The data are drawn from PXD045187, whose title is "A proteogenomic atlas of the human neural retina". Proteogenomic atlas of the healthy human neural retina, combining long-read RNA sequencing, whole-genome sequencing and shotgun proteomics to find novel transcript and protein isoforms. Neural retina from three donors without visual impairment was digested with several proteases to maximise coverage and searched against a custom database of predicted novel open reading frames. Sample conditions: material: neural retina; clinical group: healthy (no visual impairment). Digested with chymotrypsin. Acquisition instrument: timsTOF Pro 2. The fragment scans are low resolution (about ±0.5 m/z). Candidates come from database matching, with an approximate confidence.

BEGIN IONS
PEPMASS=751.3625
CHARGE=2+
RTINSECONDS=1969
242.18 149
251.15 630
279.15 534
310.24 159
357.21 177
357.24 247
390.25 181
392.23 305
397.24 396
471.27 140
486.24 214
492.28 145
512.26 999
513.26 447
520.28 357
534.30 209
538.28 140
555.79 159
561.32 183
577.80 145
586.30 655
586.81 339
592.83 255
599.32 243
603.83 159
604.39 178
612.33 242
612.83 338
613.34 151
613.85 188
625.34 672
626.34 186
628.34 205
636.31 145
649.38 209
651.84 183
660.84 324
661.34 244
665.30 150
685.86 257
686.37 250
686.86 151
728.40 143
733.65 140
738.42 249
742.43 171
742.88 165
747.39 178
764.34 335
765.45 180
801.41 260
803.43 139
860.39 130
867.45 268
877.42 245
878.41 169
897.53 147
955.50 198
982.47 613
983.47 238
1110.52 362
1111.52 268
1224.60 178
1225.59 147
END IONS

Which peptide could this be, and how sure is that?
1) MFLQDEIIDKSY	0.99

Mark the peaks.
a(2) = 251.15 | b(2) = 279.15 | b(3) = 392.23 | y(3) = 397.24 | a(4) = 492.28 | y(4) = 512.26 | y(4) isotope = 513.26 | b(4) = 520.28 | y(9) 2+ = 555.79 | y(10) 2+ = 612.33 | y(5) = 625.34 | y(5) isotope = 626.34 | b(11) 2+ = 660.84 | y(11) 2+ = 685.86 | y(6) = 738.42 | precursor-H2O 2+ = 742.43 | b(6)-NH3 = 747.39 | b(6) = 764.34 | b(6) isotope = 765.45 | b(7)-NH3 = 860.39 | y(7) = 867.45 | b(7) = 877.42 | b(7) isotope = 878.41 | y(8) = 982.47 | y(8) isotope = 983.47 | y(9) = 1110.52 | y(9) isotope = 1111.52

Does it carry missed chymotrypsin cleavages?
2, after F2 and L3.